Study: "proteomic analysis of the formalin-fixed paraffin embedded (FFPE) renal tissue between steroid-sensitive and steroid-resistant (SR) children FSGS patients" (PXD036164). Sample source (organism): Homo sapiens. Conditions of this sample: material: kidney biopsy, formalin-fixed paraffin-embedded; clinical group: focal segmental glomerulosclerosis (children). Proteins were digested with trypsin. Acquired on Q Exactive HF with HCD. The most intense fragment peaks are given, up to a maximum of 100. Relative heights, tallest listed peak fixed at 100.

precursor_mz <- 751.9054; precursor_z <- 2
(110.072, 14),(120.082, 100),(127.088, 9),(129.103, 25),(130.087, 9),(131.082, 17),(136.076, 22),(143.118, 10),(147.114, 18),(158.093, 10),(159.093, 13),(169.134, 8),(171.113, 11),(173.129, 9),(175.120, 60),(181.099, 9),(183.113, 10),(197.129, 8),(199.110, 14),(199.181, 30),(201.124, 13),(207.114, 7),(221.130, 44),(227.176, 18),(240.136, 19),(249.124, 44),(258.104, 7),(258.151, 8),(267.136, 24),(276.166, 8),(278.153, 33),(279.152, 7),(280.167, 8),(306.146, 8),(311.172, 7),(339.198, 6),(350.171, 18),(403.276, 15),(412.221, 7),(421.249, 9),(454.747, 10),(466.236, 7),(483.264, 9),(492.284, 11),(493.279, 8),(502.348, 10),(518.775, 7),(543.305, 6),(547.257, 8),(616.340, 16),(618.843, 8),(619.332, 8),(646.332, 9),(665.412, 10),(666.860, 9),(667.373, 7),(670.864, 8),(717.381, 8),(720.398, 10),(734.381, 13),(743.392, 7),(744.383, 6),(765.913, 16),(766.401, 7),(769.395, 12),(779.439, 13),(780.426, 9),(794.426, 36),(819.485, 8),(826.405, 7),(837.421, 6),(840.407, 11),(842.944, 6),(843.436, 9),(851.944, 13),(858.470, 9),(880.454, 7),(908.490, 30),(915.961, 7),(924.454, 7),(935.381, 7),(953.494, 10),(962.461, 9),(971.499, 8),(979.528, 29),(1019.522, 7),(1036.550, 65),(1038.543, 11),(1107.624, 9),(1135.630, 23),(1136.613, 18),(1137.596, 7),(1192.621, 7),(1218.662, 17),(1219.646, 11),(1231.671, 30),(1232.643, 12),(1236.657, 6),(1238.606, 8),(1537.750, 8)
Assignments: 267.136 = y2, 403.276 = b3, 502.348 = b4, 665.412 = b5, 779.439 = b6, 908.490 = b7, 454.747 = b7++, 979.528 = b8, 1036.550 = b9, 518.775 = b9++, 1135.630 = b10, 1236.657 = b11, 618.843 = b11++, 249.124 = y2-H2O, 350.171 = y3-H2O, 1019.522 = b9-NH3, 1218.662 = b11-H2O, 1219.646 = b11-NH3, 1107.624 = a10, 743.392 = precursor-NH3++, 120.082 = imm. F, 136.076 = imm. Y
Top hit: VFK(me2)VYNEAGVTFT
Chance of being right: 0.85
Modified residues: dimethylation on K3
Matched intensity: 34%
Bonds covered: 9 of 12
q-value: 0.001
Protein match: Glutamate dehydrogenase 1, mitochondrial (GLUD1, P00367)
Position in protein: 546-558
Observed mass: 1501.796 Da
Order taken from the database: V1-K3, F12-T13